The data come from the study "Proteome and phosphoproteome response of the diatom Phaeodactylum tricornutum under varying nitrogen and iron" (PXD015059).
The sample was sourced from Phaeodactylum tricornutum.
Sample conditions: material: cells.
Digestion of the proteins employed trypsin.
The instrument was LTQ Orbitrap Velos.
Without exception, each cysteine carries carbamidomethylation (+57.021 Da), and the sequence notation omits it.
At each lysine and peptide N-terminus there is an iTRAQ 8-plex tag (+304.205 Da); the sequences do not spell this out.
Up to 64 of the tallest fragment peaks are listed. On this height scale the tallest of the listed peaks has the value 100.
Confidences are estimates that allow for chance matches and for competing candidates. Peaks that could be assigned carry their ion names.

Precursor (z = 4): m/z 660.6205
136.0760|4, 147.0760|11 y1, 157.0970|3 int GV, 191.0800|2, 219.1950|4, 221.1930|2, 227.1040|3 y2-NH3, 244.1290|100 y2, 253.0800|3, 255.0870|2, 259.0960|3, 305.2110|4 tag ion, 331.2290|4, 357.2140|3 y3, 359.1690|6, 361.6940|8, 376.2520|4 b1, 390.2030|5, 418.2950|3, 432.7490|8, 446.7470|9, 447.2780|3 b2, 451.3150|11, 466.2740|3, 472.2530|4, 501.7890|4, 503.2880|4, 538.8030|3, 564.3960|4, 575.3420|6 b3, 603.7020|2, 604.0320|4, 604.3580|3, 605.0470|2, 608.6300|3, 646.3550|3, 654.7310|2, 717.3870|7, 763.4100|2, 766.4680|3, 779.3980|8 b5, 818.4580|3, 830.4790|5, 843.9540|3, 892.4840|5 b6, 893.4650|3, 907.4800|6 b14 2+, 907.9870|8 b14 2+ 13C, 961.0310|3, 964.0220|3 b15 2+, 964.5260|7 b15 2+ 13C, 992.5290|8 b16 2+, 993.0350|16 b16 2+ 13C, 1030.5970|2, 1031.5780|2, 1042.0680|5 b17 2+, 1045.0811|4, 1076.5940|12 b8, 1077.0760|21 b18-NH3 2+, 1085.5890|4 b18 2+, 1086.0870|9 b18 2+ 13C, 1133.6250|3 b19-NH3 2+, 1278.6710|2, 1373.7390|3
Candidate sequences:
1) AAQM(ox)GILALMVHEQLGVSLLPQ, 99%
Chemical formula: C110[13C]7H199N30[15N]O33S2
Error: +1.4 ppm
Matched intensity: 61%
Backbone bonds with an ion: 14 of 21
Observed mass: 2638.453 Da
Order not fixed by the main ion series: M4-G5, L7-A8, L9-Q14